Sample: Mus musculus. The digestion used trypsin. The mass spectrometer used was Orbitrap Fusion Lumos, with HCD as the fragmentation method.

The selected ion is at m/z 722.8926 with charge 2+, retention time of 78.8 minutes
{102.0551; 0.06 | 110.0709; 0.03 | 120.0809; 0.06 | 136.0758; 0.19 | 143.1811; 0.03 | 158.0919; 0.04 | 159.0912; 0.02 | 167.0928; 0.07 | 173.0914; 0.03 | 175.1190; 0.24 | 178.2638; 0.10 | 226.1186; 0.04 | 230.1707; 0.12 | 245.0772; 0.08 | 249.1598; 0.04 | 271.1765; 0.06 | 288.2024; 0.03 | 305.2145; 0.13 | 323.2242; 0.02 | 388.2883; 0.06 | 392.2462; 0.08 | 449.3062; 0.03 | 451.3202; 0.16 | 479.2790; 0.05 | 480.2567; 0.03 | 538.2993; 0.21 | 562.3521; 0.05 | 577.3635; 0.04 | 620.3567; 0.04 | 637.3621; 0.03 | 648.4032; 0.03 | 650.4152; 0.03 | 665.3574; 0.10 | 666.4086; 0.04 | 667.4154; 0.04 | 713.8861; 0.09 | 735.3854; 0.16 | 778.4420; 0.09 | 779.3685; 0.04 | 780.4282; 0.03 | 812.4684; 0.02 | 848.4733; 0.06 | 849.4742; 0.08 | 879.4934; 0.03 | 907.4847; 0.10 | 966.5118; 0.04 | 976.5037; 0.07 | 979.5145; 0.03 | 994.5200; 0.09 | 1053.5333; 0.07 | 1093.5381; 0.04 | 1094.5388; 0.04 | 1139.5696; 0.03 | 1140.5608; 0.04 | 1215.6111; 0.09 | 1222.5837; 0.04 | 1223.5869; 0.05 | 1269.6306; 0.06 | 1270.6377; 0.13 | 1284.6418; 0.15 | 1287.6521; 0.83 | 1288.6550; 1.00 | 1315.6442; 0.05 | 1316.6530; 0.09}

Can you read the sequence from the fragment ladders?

Precursor m/z 722.8926 at 2+ works out to 1443.771 Da neutral mass.

Series: y; read from: C-terminus; start: water plus a proton (19.018):
y1 175.1190: +156.1012 = R
y2 288.2024: +113.0834 = L/I
y4 538.2993: +250.0969 = a gap consistent with S + Y
y6 780.4282: +242.1289 = a gap consistent with E + L/I
y7 966.5118: +186.0836 = W
y8 1053.5333: +87.0215 = S
MH+ - last y ion: 391.24 = S with the terminal +304.21

Start at 1.007 (a proton) and follow the b series from the N-terminus:
b1 392.2462: +391.2389 = S with the terminal +304.21
b2 479.2790: +87.0328 = S
b3 665.3574: +186.0784 = W
b4 778.4420: +113.0846 = L/I
b5 907.4847: +129.0427 = E
b6 994.5200: +87.0353 = S
End of the b ladder to MH+ - H2O: 432.25 = an unread stretch

From b 994.5200, y 288.2024 and the neutral mass: 163.06 = Y

For the matched peptide, [+304.2071]-SSWLESYLR, the calculated mass is 1443.768 Da. These steps cannot tell L from I.

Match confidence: confident, 99%
Ion assignments: 175.1190 y1; 288.2024 y2; 538.2993 y4; 780.4282 y6; 966.5118 y7; 1053.5333 y8; 392.2462 b1; 479.2790 b2; 665.3574 b3; 778.4420 b4; 907.4847 b5; 994.5200 b6; 158.0919 y1-NH3; 271.1765 y2-NH3; 976.5037 b6-H2O; 1139.5696 b7-H2O; 637.3621 a3; 879.4934 a5; 713.8861 precursor-H2O++; 102.0551 immonium E; 136.0758 immonium Y; 159.0912 immonium W; 305.2145 tag ion